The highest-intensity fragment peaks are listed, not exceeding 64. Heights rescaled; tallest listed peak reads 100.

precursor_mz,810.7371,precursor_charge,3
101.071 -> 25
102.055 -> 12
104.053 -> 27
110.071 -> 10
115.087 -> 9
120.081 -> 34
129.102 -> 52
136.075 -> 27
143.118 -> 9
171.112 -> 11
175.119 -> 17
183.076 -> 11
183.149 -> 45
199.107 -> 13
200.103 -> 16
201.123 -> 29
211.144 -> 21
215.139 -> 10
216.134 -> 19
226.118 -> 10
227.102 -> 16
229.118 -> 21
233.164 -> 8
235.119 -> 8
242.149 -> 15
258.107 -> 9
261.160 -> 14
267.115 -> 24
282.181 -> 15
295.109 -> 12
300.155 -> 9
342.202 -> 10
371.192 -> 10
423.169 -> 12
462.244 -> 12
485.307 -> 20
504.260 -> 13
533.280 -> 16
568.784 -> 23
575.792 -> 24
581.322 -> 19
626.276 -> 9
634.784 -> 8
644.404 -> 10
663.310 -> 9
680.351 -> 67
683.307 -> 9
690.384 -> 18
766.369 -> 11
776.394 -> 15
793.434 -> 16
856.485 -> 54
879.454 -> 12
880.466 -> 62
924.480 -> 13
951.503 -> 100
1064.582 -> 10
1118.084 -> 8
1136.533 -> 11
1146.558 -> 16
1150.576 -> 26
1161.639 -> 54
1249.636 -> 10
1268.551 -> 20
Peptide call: MYQKGQETSTNPIASIFAWTR selected as M+1
Certainty: highly likely
Mods: none; Molecular formula: C108H165N29O33S; Monoisotopic mass: 2428.1845 Da; Share of listed intensity explained: 57%; Neutral mass: 2429.189 Da (M+1 peak)
Fragment matches:
101.071,Q immonium
102.055,E immonium
104.053,M immonium
120.081,F immonium
136.075,Y immonium
175.119,y1
183.149,PI-CO internal
201.123,SI internal
211.144,PI internal
233.164,IF-CO internal
258.107,QE internal
261.160,IF internal
267.115,a2
282.181,PIA internal
295.109,b2
423.169,b3
462.244,y3
533.280,y4
581.322,y10²⁺
634.784,b11²⁺
680.351,y5
683.307,b12²⁺
766.369,b14-H2O²⁺
793.434,y6
880.466,y7
951.503,y8
1064.582,y9
1161.639,y10
1268.551,b11

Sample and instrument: Species of origin: Homo sapiens. Cleavage enzyme: trypsin. The fragments were produced by HCD.